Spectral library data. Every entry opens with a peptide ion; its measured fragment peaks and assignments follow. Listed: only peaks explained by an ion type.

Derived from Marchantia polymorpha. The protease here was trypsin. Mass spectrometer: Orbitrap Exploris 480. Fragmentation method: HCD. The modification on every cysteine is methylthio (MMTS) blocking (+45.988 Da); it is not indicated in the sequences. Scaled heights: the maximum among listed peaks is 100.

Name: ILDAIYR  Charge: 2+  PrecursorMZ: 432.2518
136.075  4 "imm Y"
158.092  3 "y1-NH3"
175.119  17 "y1"
187.071  2 "internal DA"
199.180  43 "a2"
227.175  9 "b2"
229.118  4 "internal LD"
300.155  8 "internal LDA"
321.154  15 "y2-NH3"
338.183  5 "y2"
451.266  6 "y3"
522.302  39 "y4"
637.329  100 "y5"
750.414  43 "y6"
Confidence: 0.99

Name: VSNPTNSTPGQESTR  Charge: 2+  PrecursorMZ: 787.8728
159.113  1 "a2"
169.097  2 "b2-H2O"
171.113  4 "internal PT-CO"
175.119  6 "y1"
181.097  2 "internal PT-H2O"
184.072  1 "internal SN-H2O"
184.108  1 "internal NP-CO"
187.108  3 "b2"
199.108  7 "internal PT"
202.082  3 "internal SN"
212.103  4 "internal NP"
276.167  2 "y2"
283.139  5 "b3-H2O"
295.140  7 "internal NPT-H2O"
299.136  1 "internal SNP"
301.150  4 "b3"
313.150  9 "internal NPT"
363.198  7 "y3"
384.188  1 "internal TPGQ"
387.690  2 "y7++"
400.182  4 "internal SNPT"
438.214  2 "y8++"
481.241  2 "b5-H2O"
492.240  6 "y4"
499.251  1 "b5"
501.230  3 "internal PTNST"
580.274  2 "y11-H2O++"
628.795  3 "y12-H2O++"
629.291  5 "y12-NH3++"
637.802  16 "y12++"
677.319  7 "y6"
685.817  2 "y13-H2O++"
686.313  2 "y13-NH3++"
694.821  1 "y13++"
695.325  1 "y13++ iso1"
756.360  2 "y7-H2O"
757.348  4 "y7-NH3"
774.373  100 "y7"
783.362  2 "b8-H2O"
857.415  1 "y8-H2O"
875.420  24 "y8"
962.453  28 "y9"
1059.474  4 "y10-NH3"
1076.496  25 "y10"
1159.533  3 "y11-H2O"
1160.521  3 "y11-NH3"
1177.544  16 "y11"
1256.584  4 "y12-H2O"
1257.572  5 "y12-NH3"
1274.597  30 "y12"
1388.645  1 "y13"
Confidence: 0.99

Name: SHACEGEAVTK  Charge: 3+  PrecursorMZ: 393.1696
129.102  41 "y1-H2O"
130.086  23 "y1-NH3"
143.118  22 "internal AV-CO"
147.113  49 "y1"
159.076  8 "internal EG-CO"
169.061  4 "internal EG-H2O"
171.113  13 "internal AV"
174.118  3 "y3++"
183.076  2 "internal EA-H2O"
187.071  19 "internal EG"
197.103  8 "a2"
201.087  5 "internal EA"
201.123  6 "y4-NH3++"
207.088  3 "b2-H2O"
209.103  6 "internal HA"
209.637  4 "y4++"
221.041  2 "internal AC"
225.098  77 "b2"
230.150  20 "y2-H2O"
231.134  4 "y2-NH3"
248.160  100 "y2"
254.150  4 "internal AVT-H2O"
258.108  8 "internal GEA"
272.160  4 "internal AVT"
278.124  7 "b3-H2O"
296.135  72 "b3"
329.218  4 "y3-H2O"
347.228  28 "y3"
358.099  2 "internal HAC"
400.255  4 "y4-H2O"
417.136  8 "a4"
418.265  50 "y4"
445.131  34 "b4"
487.142  2 "internal HACE"
529.297  12 "y5-H2O"
546.180  4 "a5"
547.307  7 "y5"
556.164  2 "b5-H2O"
574.174  10 "b5"
586.318  7 "y6-H2O"
603.202  4 "a6"
604.329  12 "y6"
613.185  12 "b6-H2O"
631.195  19 "b6"
732.243  3 "a7"
742.226  5 "b7-H2O"
760.239  10 "b7"
813.267  2 "b8-H2O"
831.275  3 "b8"
Confidence: 0.99

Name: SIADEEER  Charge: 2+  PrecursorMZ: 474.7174
158.092  2 "y1-NH3"
159.076  2 "internal AD-CO"
173.128  100 "a2"
175.119  9 "y1"
187.071  2 "internal AD"
201.123  16 "b2"
245.076  1 "internal DE"
259.092  1 "internal EE"
287.134  2 "y2-NH3"
304.161  9 "y2"
316.113  2 "internal ADE"
433.204  4 "y3"
445.155  1 "internal ADEE"
544.234  2 "y4-H2O"
562.245  19 "y4"
660.248  1 "y5-NH3"
677.272  15 "y5"
730.298  1 "y6-H2O"
731.282  1 "y6-NH3"
748.309  71 "y6"
Confidence: 0.99